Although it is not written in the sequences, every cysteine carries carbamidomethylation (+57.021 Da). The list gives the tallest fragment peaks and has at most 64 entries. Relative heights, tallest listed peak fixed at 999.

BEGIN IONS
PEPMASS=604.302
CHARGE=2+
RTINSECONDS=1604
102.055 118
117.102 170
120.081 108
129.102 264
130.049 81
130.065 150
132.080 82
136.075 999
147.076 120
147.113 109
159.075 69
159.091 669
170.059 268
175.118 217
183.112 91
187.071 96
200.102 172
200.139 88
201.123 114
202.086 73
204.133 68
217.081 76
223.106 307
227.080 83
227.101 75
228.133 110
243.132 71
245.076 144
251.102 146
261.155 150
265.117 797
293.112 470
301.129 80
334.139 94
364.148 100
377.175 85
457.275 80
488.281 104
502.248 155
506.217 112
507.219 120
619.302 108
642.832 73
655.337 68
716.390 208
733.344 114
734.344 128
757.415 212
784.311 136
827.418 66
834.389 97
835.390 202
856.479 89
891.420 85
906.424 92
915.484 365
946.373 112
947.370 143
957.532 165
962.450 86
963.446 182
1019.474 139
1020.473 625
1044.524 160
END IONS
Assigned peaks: 147.113 -> y1; 261.155 -> y2; 488.281 -> y4; 716.390 -> y6; 915.484 -> y8; 1044.524 -> y9; 293.112 -> b2; 364.148 -> b3; 129.102 -> y1-H2O; 827.418 -> y7-NH3; 265.117 -> a2; 102.055 -> immonium E; 136.075 -> immonium Y
Sequence: YEAQIDNLNK
Probability: 0.99
Other candidates: nothing close
Modifications: none; Elemental formula: C52H82N14O19; Theoretical neutral mass: 1206.5881 Da; Intensity explained: 35%; From protein: Major antigen-like (LOC116302483, A0A6P8IMP2); Residues the ladder does not order: I5-D6, N7-L8

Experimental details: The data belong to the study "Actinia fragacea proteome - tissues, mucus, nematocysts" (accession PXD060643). This sample is of Actinia fragacea origin. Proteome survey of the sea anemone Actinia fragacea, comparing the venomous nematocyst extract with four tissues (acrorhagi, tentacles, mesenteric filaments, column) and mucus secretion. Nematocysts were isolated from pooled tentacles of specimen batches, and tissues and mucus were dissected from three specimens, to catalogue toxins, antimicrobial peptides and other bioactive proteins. Experimental condition: extract: SDT buffer protein extract, trypsin digest. Digested with trypsin. Instrument of acquisition: Q Exactive HF.